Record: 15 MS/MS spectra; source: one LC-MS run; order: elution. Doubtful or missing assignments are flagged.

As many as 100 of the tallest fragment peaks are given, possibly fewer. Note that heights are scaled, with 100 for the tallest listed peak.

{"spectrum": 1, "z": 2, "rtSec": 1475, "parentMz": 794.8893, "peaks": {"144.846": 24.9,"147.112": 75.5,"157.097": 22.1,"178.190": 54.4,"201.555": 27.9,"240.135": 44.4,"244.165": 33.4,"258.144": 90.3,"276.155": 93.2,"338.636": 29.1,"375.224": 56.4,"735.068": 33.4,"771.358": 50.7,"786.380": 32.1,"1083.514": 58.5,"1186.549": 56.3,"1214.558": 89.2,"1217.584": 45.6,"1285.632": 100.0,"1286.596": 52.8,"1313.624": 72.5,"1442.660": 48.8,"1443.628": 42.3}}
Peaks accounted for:
ion	m/z
y1	147.112
b2	157.097
y2-H2O	258.144
y2	276.155
y3	375.224
precursor-NH3²⁺	786.380
b11	1083.514
b12	1214.558
y11	1217.584
a13	1285.632
b13	1313.624
b14	1442.660
Peptide call: GVNTGGREPNTMVEK (prob. 90%)

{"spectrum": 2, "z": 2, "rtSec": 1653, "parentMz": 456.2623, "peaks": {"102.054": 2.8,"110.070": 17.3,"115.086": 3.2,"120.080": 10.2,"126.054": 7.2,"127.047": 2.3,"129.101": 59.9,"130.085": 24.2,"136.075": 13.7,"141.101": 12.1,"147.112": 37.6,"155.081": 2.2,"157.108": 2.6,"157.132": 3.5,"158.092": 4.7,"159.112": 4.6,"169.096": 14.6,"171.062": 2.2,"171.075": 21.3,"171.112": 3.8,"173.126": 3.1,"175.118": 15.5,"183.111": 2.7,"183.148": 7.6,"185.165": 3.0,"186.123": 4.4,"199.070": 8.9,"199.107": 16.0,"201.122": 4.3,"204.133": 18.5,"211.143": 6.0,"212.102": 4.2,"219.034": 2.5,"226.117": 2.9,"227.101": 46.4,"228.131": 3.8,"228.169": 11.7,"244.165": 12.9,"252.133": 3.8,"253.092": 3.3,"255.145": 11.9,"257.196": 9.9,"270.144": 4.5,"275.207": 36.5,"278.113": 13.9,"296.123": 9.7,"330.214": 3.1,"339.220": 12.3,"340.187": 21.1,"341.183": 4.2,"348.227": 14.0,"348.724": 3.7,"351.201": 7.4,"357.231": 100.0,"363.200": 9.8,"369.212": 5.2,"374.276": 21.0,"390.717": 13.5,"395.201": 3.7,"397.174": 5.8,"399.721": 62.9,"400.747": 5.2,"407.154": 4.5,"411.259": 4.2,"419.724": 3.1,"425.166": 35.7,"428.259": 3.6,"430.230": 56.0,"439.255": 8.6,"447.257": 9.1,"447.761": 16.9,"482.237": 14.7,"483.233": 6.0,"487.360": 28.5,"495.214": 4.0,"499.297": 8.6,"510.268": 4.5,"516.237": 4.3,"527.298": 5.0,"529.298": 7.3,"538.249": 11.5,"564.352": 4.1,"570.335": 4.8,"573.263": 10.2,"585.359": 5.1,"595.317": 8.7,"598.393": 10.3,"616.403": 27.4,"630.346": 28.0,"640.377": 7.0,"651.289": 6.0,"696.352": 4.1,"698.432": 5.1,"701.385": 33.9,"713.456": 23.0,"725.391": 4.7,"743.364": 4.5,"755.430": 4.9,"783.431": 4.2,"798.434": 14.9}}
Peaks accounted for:
ion	m/z
E immonium	102.054
y1-H2O	129.101
y1-NH3	130.085
y1	147.112
a2	171.075
b2	199.070
y2-H2O	257.196
y2	275.207
b3-H2O	278.113
b3	296.123
int. PEL	340.187
y6-H2O²⁺	348.227
y6²⁺	357.231
y3	374.276
a4	397.174
y7²⁺	400.747
b4-H2O	407.154
b4	425.166
int. PELV	439.255
precursor-H2O²⁺	447.257
y4	487.360
b5	538.249
y5-H2O	598.393
y5	616.403
y6	713.456
Peptide call: [Gln->pyro-Glu]-QSPELVKK (prob. 99%)

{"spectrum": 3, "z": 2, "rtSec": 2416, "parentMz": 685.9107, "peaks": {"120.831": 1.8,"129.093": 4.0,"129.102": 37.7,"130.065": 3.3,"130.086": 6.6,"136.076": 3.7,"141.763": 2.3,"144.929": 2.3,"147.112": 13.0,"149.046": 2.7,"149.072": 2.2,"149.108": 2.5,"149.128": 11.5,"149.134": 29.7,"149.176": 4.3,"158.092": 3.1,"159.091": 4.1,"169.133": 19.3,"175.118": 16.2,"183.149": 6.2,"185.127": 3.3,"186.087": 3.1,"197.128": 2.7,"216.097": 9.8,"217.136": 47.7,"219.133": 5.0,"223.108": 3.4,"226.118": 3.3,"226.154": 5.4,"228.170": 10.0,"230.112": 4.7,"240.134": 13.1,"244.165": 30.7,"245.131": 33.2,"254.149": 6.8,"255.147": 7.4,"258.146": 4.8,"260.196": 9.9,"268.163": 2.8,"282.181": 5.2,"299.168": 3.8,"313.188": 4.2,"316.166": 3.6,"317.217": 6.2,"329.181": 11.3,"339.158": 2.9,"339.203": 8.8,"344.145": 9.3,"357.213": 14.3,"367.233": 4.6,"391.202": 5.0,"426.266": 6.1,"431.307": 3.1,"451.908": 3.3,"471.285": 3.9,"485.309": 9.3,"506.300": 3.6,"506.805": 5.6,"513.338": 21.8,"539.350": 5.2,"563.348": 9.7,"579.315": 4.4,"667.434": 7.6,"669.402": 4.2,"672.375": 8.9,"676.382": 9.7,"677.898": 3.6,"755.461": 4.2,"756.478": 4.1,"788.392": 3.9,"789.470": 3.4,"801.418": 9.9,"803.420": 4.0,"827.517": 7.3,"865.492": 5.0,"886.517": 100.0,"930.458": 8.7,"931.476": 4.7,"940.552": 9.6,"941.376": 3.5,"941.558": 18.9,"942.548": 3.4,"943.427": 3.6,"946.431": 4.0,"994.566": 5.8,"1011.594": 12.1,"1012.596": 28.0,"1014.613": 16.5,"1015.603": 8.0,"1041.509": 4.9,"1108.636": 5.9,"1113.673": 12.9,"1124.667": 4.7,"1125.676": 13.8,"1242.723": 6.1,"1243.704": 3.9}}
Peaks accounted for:
ion	m/z
y1-NH3	158.092
y1	175.118
b2-H2O	240.134
b2	258.146
int. PLG	268.163
b3-H2O	339.203
b3	357.213
b4	485.309
y6	676.382
y7	789.470
y8	886.517
y9	1014.613
y10	1113.673
y11	1242.723
Peptide call: KEVKPLGLTVMR (prob. 99%)

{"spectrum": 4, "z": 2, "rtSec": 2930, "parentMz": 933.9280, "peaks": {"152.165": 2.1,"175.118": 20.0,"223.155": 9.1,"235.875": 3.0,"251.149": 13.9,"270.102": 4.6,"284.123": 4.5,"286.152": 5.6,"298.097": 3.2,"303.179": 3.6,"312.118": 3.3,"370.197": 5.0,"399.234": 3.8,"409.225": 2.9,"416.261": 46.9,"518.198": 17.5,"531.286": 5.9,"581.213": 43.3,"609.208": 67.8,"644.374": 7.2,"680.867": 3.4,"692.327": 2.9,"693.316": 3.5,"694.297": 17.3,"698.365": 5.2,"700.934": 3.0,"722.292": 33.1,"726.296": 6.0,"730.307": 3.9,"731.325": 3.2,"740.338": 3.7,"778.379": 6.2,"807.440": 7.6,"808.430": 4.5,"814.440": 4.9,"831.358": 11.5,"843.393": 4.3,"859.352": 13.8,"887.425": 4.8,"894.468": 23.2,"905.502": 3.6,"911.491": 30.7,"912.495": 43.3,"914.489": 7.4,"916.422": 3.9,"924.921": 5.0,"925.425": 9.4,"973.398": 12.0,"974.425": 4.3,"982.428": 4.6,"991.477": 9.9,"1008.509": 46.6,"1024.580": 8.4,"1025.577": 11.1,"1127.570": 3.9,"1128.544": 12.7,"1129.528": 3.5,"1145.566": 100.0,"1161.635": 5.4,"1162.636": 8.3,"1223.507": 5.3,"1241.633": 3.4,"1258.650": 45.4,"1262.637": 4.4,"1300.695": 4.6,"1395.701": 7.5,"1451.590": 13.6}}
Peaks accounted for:
ion	m/z
y1	175.118
int. HL-CO	223.155
int. HL	251.149
int. C[Carbamidomethyl]H-CO	270.102
a3	284.123
y2-NH3	286.152
int. C[Carbamidomethyl]H	298.097
y2	303.179
b3	312.118
y3-NH3	399.234
y3	416.261
y4	531.286
a5	581.213
b5	609.208
y5	644.374
a6	694.297
y11²⁺	698.365
b6	722.292
b12²⁺	726.296
y12²⁺	778.379
y6	807.440
a7	831.358
b7	859.352
y7	894.468
precursor-H2O²⁺	924.921
precursor-NH3²⁺	925.425
b8	973.398
y8-NH3	991.477
y8	1008.509
y9-H2O	1127.570
y9-NH3	1128.544
y9	1145.566
b10	1223.507
y10-NH3	1241.633
y10	1258.650
y11	1395.701
b12	1451.590
Peptide call: [Gln->pyro-Glu]-QEAC[Carbamidomethyl]HLHNSYLDLQR (prob. 99%)

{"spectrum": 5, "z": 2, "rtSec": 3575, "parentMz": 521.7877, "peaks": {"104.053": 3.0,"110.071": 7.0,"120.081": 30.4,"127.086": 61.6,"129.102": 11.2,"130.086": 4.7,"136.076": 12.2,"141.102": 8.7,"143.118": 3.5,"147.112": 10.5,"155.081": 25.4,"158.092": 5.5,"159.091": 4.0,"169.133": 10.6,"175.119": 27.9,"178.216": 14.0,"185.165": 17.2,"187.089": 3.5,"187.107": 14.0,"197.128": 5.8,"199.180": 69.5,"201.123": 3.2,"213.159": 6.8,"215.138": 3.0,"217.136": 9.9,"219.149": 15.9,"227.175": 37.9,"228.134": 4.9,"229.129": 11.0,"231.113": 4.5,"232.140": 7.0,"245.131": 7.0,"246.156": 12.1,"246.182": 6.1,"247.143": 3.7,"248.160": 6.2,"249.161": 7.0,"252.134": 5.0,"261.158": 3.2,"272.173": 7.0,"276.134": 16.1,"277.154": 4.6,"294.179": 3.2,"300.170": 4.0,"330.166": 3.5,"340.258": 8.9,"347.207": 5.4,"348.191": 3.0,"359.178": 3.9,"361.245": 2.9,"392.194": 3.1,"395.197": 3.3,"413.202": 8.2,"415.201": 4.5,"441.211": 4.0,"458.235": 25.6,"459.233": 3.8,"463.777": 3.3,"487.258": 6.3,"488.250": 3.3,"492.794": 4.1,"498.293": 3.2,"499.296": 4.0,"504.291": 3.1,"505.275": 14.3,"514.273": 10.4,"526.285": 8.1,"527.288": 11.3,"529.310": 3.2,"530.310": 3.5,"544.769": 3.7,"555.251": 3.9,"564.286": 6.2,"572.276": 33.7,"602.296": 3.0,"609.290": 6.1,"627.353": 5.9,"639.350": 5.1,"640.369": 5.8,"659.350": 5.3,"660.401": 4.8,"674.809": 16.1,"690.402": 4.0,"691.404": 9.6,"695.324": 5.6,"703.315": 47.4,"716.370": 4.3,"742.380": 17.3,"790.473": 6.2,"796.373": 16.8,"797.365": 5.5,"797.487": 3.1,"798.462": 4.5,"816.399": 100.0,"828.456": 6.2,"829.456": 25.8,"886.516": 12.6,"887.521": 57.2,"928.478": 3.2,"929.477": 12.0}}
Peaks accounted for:
ion	m/z
M immonium	104.053
y1-NH3	158.092
y1	175.119
a2	199.180
b2	227.175
y2	232.140
b3	340.258
y4-NH3	441.211
y4	458.235
y5-NH3	555.251
y5	572.276
y6	703.315
y7	816.399
y8	929.477
Peptide call: LILMNPEGR (prob. 99%)

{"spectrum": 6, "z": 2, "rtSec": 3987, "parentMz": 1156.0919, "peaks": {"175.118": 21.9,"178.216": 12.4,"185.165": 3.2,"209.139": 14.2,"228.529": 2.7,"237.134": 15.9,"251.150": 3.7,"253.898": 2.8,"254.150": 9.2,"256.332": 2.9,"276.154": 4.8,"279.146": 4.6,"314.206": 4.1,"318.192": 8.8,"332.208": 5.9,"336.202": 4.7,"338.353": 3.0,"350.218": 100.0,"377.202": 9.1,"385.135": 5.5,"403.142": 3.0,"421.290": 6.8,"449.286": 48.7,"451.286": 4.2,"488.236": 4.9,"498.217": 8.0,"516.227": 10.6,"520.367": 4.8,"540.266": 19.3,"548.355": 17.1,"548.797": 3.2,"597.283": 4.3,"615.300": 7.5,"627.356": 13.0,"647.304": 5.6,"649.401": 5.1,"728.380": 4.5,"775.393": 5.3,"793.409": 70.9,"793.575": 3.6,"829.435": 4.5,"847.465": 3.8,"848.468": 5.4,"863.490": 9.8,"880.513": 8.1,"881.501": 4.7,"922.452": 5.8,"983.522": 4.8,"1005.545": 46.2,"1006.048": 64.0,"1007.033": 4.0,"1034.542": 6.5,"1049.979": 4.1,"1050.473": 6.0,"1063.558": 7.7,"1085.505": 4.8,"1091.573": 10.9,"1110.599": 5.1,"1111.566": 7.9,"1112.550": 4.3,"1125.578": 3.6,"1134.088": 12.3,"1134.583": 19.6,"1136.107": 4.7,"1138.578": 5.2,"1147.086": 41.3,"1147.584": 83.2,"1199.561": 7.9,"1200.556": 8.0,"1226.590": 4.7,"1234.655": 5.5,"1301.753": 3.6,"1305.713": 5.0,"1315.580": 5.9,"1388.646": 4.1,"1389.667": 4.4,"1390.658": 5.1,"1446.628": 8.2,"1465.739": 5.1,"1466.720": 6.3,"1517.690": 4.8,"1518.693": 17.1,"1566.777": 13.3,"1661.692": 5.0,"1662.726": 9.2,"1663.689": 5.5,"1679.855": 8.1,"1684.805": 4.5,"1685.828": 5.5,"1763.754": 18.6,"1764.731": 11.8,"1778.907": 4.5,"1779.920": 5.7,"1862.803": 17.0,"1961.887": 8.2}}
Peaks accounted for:
ion	m/z
y1	175.118
int. TLV	314.206
b4-H2O	385.135
b4	403.142
a5	488.236
b5-H2O	498.217
b5	516.227
b6-H2O	597.283
b6	615.300
y5	627.356
b7	728.380
b8	829.435
y7-NH3	863.490
y7	880.513
y18²⁺	1005.545
y18²⁺ M+1	1006.048
y9-NH3	1034.542
y20²⁺	1091.573
precursor-H2O²⁺	1147.086
precursor-NH3²⁺	1147.584
y11-NH3	1234.655
y12-NH3	1305.713
y13-NH3	1465.739
y14-NH3	1566.777
y15-NH3	1679.855
b16	1684.805
y16-NH3	1778.907
y16-NH3 M+1	1779.920
Peptide call: EGDTLVLTC[Carbamidomethyl]AVTGNPRPNQIR (prob. 99%)
Looks chimeric with: VIHVVTSEMDNYEPGVYTEK [z=2] - y2 276.154, b3 350.218, y3 377.202, b4 449.286, y4 540.266, b5 548.355, b6 649.401, y7 793.409, y8 922.452, y9 1085.505, y10 1199.561, b12 1388.646, b13 1517.690, y14 1661.692

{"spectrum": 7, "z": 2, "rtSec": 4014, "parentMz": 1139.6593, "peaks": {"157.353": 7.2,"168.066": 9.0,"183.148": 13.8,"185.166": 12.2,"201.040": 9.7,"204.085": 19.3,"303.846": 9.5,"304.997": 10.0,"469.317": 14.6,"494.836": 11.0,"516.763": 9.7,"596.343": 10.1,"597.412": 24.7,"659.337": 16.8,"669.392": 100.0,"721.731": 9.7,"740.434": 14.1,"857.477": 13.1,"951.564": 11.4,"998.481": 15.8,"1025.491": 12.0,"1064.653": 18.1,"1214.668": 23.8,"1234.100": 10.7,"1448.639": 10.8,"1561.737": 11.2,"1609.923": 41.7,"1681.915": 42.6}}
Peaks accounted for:
ion	m/z
b4	469.317
b5	597.412
y6	669.392
y7	740.434
b8	951.564
b9	1064.653
y11	1214.668
b14	1609.923
y15	1681.915
Peptide call: KQLVKPEQLPIYTAPPLQSK (prob. 90%)

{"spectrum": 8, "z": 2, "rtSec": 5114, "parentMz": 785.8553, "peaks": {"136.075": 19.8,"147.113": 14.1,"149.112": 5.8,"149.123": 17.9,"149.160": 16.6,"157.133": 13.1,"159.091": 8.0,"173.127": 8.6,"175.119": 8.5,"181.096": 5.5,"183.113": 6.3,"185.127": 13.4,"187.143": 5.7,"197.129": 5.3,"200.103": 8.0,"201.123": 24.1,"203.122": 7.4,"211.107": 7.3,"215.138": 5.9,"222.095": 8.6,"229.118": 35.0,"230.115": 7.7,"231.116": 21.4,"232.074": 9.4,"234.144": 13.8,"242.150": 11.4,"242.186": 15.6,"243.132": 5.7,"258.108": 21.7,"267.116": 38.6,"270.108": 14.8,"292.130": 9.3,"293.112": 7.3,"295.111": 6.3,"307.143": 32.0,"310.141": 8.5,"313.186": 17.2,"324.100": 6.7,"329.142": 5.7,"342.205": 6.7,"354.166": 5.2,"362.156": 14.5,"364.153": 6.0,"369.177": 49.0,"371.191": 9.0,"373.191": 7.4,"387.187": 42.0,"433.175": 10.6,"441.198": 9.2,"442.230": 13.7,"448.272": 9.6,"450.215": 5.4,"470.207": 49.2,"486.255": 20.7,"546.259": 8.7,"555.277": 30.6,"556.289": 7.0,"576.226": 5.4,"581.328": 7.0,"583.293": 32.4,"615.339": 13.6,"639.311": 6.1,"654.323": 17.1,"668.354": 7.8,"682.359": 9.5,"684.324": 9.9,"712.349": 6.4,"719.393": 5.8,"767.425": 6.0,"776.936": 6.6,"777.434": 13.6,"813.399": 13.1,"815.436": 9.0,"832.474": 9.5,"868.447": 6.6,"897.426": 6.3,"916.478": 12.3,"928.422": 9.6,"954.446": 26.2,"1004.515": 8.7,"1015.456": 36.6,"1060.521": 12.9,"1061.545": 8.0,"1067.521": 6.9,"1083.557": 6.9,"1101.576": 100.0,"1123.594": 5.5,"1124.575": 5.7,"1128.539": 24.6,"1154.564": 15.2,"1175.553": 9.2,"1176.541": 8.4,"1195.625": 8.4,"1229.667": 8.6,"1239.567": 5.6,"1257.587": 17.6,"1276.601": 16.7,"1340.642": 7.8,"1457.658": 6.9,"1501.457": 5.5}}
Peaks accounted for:
ion	m/z
Y immonium	136.075
y1	147.113
y2-H2O	242.186
a2	267.116
b2	295.111
y5	581.328
y6	668.354
y7	815.436
y8	916.478
y10	1060.521
y11	1175.553
y12	1276.601
Peptide call: MYTDGSTFSSFSLK (prob. 90%)

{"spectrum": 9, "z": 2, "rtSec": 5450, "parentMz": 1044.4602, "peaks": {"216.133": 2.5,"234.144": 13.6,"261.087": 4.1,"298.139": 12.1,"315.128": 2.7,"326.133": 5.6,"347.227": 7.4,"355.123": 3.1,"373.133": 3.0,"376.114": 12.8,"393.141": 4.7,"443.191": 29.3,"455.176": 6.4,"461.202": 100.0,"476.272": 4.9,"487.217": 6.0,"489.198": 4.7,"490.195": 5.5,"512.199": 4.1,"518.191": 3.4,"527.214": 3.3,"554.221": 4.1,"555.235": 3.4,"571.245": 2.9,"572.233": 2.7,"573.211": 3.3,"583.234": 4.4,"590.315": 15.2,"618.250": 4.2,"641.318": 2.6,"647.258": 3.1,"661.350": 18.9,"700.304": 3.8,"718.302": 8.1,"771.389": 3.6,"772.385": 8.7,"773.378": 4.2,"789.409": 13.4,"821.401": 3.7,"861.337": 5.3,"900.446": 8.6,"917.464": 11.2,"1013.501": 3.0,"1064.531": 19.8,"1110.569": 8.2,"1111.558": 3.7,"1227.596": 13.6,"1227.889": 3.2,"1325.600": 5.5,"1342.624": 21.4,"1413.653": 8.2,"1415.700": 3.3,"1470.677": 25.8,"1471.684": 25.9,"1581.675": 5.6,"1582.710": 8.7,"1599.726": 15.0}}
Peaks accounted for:
ion	m/z
b8	861.337
y9	1227.596
y10-NH3	1325.600
y10	1342.624
y11	1413.653
Peptide call: [Gln->pyro-Glu]-QSKTSC[Carbamidomethyl]ADMQKM[Oxidation]LFEER (prob. 45%); else [Gln->pyro-Glu]-QSKTSC[Carbamidomethyl]ADM[Oxidation]QKMLFEER (prob. 15%); else something else (prob. 40%)

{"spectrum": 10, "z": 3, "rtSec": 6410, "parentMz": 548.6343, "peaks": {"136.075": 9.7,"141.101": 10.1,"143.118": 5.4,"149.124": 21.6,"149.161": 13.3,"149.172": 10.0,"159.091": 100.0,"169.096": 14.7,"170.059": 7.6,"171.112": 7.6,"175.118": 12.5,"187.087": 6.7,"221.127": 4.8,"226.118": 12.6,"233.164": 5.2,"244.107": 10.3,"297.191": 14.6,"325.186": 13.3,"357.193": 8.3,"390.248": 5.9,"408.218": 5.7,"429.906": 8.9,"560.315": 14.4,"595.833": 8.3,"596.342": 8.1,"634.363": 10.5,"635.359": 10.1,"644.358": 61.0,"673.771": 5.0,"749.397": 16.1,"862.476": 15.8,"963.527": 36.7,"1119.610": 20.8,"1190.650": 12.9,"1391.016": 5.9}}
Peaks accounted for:
ion	m/z
int. PA-CO	141.101
a2	143.118
W immonium	159.091
int. PA	169.096
b2	171.112
y1	175.118
int. PAG	226.118
int. GW	244.107
int. PAGV	325.186
b3	357.193
y3	390.248
y12³⁺	429.906
y10²⁺	560.315
y11²⁺	595.833
y5	634.363
y12-H2O²⁺	635.359
y12²⁺	644.358
y6	749.397
y7	862.476
y8	963.527
y10	1119.610
y11	1190.650
Peptide call: LGWPAGVTLDMISKR (prob. 99%)

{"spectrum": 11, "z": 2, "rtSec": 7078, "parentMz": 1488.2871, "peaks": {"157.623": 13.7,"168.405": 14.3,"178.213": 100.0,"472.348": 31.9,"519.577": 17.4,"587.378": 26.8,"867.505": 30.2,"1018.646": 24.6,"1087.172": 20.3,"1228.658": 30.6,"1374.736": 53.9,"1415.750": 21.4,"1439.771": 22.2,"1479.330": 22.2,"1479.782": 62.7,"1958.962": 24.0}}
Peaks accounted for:
ion	m/z
y4	472.348
y5	587.378
b8	867.505
y9	1018.646
b11	1228.658
precursor-NH3²⁺	1479.782
Peptide call: IDGNLVVRPYTPISSDDDKGFVDLVIK (prob. 60%); else something else (prob. 40%)

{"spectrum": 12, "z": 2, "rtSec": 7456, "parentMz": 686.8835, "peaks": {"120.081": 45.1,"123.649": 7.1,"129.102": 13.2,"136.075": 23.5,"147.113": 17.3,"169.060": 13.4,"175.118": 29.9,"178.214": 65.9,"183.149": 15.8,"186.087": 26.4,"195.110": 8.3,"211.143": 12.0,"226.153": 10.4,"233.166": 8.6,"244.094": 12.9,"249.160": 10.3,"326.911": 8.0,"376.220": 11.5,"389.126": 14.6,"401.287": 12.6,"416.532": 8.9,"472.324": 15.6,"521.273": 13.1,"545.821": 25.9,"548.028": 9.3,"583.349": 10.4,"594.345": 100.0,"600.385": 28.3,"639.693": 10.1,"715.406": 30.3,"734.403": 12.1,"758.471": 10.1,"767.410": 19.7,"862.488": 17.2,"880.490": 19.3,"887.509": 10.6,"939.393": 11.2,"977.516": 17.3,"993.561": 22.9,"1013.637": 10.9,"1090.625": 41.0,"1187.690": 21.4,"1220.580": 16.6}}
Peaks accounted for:
ion	m/z
F immonium	120.081
y1-H2O	129.102
y1	147.113
b2-NH3	169.060
int. PL-CO	183.149
b2	186.087
int. PL	211.143
y4	521.273
y9²⁺	545.821
y10²⁺	594.345
y6	767.410
y7-H2O	862.488
y7	880.490
y8	993.561
y9	1090.625
y10	1187.690
Peptide call: ANPPLLFVSWTK (prob. 99%)

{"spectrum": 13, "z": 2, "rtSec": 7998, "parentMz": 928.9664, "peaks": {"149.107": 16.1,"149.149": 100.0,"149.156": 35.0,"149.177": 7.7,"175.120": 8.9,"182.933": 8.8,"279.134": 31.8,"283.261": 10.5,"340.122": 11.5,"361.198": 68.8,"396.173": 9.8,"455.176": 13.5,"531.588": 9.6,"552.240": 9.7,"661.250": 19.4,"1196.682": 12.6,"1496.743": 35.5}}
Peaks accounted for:
ion	m/z
y1	175.120
y2	361.198
b5	661.250
y10	1196.682
b13	1496.743
Peptide call: [Gln->pyro-Glu]-QRYDDILINGLPDWR (prob. 60%); else something else (prob. 40%)

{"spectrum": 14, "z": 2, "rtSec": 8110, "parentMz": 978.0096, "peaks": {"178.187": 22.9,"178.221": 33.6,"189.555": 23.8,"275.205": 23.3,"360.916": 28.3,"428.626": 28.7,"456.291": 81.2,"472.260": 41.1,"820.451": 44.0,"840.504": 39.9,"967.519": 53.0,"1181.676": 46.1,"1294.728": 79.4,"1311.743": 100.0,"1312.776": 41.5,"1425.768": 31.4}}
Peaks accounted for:
ion	m/z
y2	275.205
y8	820.451
y9	967.519
y11	1181.676
y12	1294.728
Peptide call: EAMTDIITLFGLSSNSKK (prob. 90%)

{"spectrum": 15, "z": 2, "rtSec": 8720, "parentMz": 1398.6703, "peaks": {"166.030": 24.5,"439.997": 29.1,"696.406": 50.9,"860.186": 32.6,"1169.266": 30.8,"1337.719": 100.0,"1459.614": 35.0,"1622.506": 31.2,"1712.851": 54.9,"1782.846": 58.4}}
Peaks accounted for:
ion	m/z
y6	696.406
y12	1337.719
b13	1459.614
Peptide call: WENPLMGWASTADPLSNMVLTFSTK (prob. 60%); else something else (prob. 40%)

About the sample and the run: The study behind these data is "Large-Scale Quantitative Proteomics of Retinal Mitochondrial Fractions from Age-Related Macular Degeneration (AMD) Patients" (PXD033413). Taxonomy: Homo sapiens. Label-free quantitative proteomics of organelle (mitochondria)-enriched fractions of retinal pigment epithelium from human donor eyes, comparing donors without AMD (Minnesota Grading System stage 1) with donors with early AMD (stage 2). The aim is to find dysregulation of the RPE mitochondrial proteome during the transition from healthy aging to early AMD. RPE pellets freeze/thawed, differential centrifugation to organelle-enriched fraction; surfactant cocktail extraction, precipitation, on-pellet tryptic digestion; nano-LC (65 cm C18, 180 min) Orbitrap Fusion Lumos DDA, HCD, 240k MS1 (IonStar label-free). Conditions of this sample: material: retinal pigment epithelium, organelle-enriched fraction; clinical group: early AMD (Minnesota Grading System stage 2). Protein digestion was performed with trypsin. MS/MS acquired on Orbitrap Fusion Lumos.